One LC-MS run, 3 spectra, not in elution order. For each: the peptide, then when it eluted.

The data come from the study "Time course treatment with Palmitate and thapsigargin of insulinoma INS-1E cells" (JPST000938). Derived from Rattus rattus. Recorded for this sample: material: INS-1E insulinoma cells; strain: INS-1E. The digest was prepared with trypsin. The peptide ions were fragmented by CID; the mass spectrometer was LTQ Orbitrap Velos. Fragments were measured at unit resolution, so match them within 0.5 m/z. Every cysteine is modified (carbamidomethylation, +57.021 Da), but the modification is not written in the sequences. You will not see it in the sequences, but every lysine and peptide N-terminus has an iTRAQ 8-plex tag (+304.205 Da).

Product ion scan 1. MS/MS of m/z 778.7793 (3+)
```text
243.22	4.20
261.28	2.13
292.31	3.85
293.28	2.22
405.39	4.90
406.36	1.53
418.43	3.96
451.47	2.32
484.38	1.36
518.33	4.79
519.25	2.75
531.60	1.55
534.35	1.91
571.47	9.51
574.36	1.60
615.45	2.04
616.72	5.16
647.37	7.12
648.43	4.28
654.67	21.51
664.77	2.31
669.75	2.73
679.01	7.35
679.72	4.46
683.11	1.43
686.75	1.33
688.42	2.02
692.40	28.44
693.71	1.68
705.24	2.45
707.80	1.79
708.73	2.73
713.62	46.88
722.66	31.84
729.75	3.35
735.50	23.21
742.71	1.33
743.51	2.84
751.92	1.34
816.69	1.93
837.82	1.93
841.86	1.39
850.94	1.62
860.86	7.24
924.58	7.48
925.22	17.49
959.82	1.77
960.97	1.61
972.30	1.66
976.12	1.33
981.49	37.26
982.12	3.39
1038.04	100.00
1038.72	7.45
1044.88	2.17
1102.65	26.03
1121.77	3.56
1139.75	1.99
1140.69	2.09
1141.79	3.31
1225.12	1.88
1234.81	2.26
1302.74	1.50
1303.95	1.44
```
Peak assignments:
- y2-H2O, 243.22
- y2, 261.28
- b1, 418.43
- b7(2+), 571.47
- y5, 615.45
- b9(2+), 679.01
- b10-H2O(2+), 713.62
- b10(2+), 722.66
- b13(2+), 924.58
- b14(2+), 981.49
- b15(2+), 1038.04
- b7, 1141.79
Proposed sequence: LLERPLDSQSIYQLIEI
Conf.: secure
Recorded at 89.8 min

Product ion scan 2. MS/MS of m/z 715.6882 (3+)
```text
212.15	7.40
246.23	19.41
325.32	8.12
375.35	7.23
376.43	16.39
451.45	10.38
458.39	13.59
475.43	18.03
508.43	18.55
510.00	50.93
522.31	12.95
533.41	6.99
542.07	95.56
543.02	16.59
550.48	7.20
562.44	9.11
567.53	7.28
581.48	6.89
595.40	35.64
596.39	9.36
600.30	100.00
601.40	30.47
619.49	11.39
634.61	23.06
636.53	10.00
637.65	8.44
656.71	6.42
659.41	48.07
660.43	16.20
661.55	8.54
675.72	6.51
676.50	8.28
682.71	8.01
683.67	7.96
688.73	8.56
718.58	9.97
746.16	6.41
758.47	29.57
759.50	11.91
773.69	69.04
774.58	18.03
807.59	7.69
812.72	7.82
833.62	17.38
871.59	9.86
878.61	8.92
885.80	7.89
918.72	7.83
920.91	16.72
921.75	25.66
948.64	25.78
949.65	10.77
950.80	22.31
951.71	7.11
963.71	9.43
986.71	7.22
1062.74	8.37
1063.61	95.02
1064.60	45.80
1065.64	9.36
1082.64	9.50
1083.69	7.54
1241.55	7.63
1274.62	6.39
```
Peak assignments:
- y2, 246.23
- y3, 375.35
- b1, 376.43
- b2, 475.43
- y13(3+), 510.00
- y4, 522.31
- y9(2+), 542.07
- b3, 562.44
- b4, 619.49
- y5, 659.41
- y5 13C, 660.43
- b5, 718.58
- y6, 758.47
- y6 13C, 759.50
- b13(2+), 812.72
- b6, 833.62
- y7, 871.59
- b7, 948.64
- b7 13C, 949.65
- b15(2+), 950.80
- b8, 1063.61
- b8 13C, 1064.60
- y9, 1082.64
- y9 13C, 1083.69
- b10, 1274.62
Proposed sequence: AVSGVDDDPNLVHM(ox)EAR
Conf.: secure
Recorded at 44.2 min

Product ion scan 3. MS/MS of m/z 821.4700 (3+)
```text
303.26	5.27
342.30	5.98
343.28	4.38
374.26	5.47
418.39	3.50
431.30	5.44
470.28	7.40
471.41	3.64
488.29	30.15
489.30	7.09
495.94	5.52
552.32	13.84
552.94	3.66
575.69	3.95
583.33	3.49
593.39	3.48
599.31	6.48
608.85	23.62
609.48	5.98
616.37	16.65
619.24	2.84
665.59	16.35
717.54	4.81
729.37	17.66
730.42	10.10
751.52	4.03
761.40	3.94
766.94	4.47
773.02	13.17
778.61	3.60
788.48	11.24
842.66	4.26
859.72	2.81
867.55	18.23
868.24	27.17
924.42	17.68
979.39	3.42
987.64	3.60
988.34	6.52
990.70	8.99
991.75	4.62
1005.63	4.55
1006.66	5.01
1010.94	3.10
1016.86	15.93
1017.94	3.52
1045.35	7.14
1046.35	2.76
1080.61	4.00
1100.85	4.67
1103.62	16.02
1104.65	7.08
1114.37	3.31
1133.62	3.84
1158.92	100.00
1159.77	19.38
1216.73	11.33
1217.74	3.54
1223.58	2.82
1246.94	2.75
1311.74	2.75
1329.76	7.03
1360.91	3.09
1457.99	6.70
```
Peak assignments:
- y2, 303.26
- y3, 374.26
- b1, 418.39
- y4, 431.30
- y5-H2O, 470.28
- y5, 488.29
- b8(2+), 552.32
- y6-NH3, 599.31
- b9(2+), 608.85
- y6, 616.37
- b10(2+), 665.59
- b4, 717.54
- y7, 729.37
- y7 13C, 730.42
- b5, 788.48
- b13(2+), 867.55
- b14(2+), 924.42
- b7, 990.70
- b7 13C, 991.75
- y9, 1005.63
- b16(2+), 1016.86
- b18(2+), 1080.61
- b8, 1103.62
- b8 13C, 1104.65
- y10, 1133.62
- b19(2+), 1158.92
- b9, 1216.73
- b9 13C, 1217.74
- b10, 1329.76
- b11, 1457.99
Proposed sequence: LADLASDLLLQYLLQGGARQ
Conf.: secure
Recorded at 104.2 min